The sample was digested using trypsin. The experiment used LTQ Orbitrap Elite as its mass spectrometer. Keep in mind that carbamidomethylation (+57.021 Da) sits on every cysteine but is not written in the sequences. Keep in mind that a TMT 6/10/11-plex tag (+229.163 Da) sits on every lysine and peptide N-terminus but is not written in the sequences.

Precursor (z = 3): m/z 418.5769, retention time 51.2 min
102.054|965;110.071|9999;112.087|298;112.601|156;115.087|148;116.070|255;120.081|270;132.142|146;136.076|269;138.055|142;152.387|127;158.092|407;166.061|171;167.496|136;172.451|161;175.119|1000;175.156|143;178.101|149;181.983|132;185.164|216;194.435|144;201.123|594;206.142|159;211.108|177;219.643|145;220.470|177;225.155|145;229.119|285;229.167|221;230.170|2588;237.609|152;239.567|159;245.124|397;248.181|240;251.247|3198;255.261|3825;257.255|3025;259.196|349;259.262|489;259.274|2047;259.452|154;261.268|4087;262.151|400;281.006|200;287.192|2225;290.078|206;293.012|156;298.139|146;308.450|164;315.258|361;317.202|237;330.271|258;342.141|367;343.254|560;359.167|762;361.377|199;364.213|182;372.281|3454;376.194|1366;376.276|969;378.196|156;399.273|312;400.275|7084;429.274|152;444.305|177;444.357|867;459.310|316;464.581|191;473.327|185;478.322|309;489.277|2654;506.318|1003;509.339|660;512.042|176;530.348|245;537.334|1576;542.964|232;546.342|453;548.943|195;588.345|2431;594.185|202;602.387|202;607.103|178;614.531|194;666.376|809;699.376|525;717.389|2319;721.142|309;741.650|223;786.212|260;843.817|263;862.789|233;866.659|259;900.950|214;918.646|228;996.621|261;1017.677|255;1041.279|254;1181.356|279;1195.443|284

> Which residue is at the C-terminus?
Residue: arginine (R).

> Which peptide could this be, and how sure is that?
GLHEVINSR
Certainty: secure, 99%

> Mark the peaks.
immonium H (110.071) | b2+ (400.275) | a2+ (372.281) | y4+ (489.277) | whole tag (230.170) | y5+ (588.345) | y6+ (717.389) | b1+ (287.192) | b3+ (537.334) | y3+ (376.194) | y1+ (175.119) | immonium E (102.054) | b4+ (666.376) | y3-NH3+ (359.167) | a3+ (509.339) | internal-EV-CO (201.123) | y6-H2O+ (699.376) | y1-NH3+ (158.092) | y2+ (262.151) | y2-NH3+ (245.124) | a1+ (259.196) | immonium R-NH3 (112.087) | internal-EV (229.119) | internal-EV-H2O (211.108)

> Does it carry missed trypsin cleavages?
There are none.

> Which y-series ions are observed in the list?
y1, y2, y3, y4, y5 and y6.

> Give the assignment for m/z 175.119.
The signal at m/z 175.119 is annotated y1+: the last residue (R), charge 1+.

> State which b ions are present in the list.
b1, b2, b3 and b4.